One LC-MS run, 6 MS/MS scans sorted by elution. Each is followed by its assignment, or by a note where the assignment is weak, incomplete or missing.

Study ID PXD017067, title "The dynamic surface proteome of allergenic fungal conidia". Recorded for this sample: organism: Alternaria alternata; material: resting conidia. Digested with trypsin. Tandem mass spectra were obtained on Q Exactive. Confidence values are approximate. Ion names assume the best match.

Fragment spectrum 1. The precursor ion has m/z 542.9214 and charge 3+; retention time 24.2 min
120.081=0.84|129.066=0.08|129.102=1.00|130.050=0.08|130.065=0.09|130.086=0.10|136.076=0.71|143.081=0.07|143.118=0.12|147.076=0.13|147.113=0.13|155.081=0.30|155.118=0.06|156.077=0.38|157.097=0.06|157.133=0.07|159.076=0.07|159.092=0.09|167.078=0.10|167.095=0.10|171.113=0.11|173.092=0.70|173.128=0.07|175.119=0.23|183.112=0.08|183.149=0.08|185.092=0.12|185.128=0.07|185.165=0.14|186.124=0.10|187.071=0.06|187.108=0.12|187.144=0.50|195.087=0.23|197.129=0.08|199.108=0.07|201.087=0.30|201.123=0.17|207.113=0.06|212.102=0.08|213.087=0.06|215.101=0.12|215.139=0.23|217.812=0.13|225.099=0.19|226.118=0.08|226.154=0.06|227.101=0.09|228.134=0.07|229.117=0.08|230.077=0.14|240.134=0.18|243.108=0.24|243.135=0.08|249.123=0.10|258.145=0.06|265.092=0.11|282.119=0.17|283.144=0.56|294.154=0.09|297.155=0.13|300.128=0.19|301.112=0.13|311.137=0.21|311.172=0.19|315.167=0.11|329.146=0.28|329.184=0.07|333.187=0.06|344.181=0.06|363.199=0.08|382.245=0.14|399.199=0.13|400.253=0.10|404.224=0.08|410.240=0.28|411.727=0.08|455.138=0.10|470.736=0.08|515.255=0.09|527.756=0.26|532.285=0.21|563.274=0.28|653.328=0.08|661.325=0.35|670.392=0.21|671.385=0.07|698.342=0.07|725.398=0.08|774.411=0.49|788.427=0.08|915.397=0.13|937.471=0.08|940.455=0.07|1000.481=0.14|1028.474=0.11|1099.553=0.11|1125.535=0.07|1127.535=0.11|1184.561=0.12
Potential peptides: unidentified

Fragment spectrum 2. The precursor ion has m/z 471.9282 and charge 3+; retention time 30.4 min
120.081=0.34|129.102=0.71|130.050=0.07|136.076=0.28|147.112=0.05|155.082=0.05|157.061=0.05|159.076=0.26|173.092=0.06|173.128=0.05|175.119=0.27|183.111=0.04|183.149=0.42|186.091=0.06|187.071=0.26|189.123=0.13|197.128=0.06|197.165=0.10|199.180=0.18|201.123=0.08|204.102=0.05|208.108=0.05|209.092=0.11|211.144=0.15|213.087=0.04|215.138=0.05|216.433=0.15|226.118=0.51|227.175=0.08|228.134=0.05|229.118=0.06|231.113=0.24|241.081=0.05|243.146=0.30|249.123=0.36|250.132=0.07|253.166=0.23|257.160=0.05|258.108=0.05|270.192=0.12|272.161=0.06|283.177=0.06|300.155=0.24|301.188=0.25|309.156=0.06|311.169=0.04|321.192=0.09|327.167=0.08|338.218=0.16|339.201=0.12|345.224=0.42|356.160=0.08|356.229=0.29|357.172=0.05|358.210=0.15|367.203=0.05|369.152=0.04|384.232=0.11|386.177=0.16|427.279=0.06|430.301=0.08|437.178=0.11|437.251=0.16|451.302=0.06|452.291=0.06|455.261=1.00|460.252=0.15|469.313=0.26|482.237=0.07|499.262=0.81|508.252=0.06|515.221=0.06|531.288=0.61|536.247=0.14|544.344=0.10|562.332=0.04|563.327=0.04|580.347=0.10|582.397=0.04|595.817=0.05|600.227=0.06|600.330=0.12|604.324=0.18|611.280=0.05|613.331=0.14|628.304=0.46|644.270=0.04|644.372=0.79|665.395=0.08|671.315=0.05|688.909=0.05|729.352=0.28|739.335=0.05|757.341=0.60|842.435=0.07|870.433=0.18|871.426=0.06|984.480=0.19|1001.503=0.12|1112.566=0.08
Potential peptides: not identified
Several fragments fit a peptide of similar m/z: DAILADAVR (2+), giving y1 175.119, b2 187.071, b3 300.155, y3 345.224, y4 460.252, y5 531.288, y6 644.372

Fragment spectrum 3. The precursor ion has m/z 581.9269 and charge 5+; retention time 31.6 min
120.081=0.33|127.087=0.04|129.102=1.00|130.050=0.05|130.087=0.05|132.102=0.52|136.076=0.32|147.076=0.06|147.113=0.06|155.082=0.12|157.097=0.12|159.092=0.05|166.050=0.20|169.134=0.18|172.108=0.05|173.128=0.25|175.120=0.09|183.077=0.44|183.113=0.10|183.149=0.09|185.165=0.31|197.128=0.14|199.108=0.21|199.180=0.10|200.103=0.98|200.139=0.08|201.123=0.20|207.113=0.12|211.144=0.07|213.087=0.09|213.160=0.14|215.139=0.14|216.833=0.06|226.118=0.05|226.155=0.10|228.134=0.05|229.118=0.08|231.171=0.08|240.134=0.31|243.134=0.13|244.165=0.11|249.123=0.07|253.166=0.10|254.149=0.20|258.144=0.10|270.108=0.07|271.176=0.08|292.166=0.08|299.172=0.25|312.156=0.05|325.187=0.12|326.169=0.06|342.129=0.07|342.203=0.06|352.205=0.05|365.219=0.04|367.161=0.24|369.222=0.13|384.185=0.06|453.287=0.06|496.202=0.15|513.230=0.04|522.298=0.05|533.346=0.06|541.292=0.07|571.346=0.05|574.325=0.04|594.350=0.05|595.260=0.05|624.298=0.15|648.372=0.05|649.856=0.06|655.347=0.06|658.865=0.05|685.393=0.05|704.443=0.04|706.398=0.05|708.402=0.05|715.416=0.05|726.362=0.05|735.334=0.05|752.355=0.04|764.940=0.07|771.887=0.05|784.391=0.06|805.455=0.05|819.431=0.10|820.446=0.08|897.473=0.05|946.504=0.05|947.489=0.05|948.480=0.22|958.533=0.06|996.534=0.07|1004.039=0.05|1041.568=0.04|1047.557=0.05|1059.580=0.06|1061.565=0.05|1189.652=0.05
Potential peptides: not identified

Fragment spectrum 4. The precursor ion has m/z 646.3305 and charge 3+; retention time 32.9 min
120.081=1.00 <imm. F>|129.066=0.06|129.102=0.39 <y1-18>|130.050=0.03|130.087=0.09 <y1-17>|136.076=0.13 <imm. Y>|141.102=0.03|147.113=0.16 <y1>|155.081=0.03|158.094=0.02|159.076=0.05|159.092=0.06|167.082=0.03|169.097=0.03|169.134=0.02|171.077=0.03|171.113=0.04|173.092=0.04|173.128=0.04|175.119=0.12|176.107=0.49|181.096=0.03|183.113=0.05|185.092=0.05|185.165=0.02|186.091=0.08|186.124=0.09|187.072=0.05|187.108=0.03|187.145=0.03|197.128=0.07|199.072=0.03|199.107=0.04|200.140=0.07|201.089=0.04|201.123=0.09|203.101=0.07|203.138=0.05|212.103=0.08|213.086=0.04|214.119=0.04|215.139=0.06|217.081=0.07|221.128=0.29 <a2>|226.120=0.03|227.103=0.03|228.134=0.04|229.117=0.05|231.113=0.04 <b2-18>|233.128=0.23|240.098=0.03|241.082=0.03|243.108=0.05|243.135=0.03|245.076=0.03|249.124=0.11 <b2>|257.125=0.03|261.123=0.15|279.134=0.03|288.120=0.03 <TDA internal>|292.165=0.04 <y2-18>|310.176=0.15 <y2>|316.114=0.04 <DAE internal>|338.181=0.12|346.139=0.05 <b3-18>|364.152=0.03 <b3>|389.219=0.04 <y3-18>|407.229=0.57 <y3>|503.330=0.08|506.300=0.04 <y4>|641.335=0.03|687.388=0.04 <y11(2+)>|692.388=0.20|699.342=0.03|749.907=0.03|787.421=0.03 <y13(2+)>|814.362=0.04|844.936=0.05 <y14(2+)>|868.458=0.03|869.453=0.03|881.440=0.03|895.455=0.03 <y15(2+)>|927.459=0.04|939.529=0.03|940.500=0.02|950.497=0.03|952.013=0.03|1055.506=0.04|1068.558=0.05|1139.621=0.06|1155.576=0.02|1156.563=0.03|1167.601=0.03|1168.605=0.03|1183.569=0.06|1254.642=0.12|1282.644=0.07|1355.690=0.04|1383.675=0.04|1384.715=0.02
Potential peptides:
- FTDAEVQRDIQQVPYK (firm)
Elemental formula: C86H133N23O28
Bond coverage: 8 of 15
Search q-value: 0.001
From protein: Iron-sulfur cluster biogenesis chaperone, mitochondrial (AA0117_g551, A0A177DXK2)
Protein positions: 119-134
Stretches of unproven order: A4-E5, V6-Q12

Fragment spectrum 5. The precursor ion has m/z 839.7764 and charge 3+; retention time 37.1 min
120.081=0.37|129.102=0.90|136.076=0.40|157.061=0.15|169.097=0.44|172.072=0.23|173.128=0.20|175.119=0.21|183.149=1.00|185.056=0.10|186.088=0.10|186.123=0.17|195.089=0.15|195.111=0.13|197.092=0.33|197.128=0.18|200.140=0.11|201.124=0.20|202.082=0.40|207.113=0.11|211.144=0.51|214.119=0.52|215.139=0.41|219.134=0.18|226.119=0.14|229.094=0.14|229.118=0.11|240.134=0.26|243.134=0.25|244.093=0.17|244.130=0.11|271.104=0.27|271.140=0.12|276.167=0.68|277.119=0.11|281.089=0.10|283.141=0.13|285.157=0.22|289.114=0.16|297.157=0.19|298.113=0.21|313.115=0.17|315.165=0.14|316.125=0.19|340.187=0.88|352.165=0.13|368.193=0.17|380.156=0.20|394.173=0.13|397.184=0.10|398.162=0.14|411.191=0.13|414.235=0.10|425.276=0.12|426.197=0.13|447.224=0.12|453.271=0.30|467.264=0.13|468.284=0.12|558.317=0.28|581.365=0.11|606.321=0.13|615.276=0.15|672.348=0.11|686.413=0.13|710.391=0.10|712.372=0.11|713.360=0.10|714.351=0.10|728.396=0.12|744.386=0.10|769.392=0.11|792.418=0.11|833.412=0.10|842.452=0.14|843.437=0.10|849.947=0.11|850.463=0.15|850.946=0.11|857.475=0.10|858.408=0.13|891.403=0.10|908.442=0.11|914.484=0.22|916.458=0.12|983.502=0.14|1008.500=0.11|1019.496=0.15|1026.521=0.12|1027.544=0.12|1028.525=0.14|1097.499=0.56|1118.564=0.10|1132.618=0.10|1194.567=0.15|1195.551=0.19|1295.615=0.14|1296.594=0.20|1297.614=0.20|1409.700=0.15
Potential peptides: unassigned

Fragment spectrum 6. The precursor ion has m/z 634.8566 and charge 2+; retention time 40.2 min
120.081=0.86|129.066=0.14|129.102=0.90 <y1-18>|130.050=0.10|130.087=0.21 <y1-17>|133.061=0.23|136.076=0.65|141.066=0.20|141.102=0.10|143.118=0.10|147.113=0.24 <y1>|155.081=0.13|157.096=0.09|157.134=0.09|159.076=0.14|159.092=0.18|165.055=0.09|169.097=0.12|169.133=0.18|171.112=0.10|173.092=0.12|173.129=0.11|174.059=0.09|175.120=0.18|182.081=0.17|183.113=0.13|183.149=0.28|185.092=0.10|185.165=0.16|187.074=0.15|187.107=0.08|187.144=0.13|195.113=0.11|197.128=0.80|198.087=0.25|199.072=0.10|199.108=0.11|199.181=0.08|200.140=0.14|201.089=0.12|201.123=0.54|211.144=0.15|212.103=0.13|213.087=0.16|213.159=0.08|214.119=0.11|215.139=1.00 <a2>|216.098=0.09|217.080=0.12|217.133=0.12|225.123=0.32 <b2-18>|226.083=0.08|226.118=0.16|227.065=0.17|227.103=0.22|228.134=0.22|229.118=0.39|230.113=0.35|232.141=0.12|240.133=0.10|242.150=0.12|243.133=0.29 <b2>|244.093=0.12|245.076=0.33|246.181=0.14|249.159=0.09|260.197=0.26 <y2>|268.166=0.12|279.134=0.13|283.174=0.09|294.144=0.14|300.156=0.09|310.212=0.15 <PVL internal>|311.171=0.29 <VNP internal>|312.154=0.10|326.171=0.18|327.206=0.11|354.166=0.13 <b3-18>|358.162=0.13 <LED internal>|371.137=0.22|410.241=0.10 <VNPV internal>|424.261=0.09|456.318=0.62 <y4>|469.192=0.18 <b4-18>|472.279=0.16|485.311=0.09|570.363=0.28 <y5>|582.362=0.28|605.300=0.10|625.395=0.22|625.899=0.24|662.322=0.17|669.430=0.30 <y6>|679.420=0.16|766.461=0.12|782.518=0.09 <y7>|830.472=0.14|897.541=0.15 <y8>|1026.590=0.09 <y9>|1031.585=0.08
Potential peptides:
- ELEDIVNPVLK (firm)
Elemental formula: C57H97N13O19
Bond coverage: 8 of 10
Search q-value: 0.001
From protein: Heat shock protein 70-like protein-like protein (AA0117_g4364, A0A177DH40)
Protein positions: 755-765
Stretches of unproven order: E1-L2, P8-V9